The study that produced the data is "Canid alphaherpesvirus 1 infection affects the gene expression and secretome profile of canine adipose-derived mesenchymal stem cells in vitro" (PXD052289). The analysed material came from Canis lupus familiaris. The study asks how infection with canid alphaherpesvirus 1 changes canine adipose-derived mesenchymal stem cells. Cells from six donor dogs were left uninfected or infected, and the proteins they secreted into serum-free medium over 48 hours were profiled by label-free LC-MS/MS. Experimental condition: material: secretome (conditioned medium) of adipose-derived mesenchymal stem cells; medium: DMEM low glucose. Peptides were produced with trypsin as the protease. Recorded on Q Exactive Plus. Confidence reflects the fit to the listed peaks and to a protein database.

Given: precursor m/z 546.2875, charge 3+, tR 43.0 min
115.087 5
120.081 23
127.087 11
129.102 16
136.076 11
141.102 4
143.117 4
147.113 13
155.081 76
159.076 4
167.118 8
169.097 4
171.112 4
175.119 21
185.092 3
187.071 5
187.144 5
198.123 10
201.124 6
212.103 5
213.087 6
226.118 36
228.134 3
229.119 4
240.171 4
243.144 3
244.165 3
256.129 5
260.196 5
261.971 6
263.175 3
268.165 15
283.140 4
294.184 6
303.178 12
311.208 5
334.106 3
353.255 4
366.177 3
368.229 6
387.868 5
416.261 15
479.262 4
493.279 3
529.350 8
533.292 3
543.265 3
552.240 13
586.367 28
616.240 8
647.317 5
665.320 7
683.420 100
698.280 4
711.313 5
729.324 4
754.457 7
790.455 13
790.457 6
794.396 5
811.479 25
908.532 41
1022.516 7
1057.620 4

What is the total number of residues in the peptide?
The peptide has 18 residues.

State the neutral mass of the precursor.
A neutral mass of 1635.841 Da follows from (m/z − 1.00728) × 3.

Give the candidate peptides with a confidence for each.
GEM[+15.9949]GPAGIPGAPGLIGAR
Confidence: 0.99

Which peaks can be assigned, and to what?
683.420 y7, 155.081 internal GP, 908.532 y10, 226.118 internal GPA, 586.367 y6, 811.479 y9, 175.119 y1, 416.261 y4, 268.165 internal GIP, 552.240 b7-64, 303.178 y3, 127.087 internal GP-28, 616.240 b7, 529.350 y5, 754.457 y8, 711.313 b8-18, 187.071 b2, 171.112 internal GI, 143.117 internal GI-28, 169.097 internal PA, 159.076 a2, 283.140 internal GPAG, 729.324 b8, 141.102 internal PA-28, 493.279 internal PAGIPG, 334.106 b3

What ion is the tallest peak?
m/z: 683.420 | Ion: y7 | Description: the last 7 residues (PGLIGAR), charge 1+

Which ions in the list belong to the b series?
b2, b3, b7 and b8.

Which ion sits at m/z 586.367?
m/z 586.367 is assigned as y6, that is, the last 6 residues (GLIGAR), charge 1+.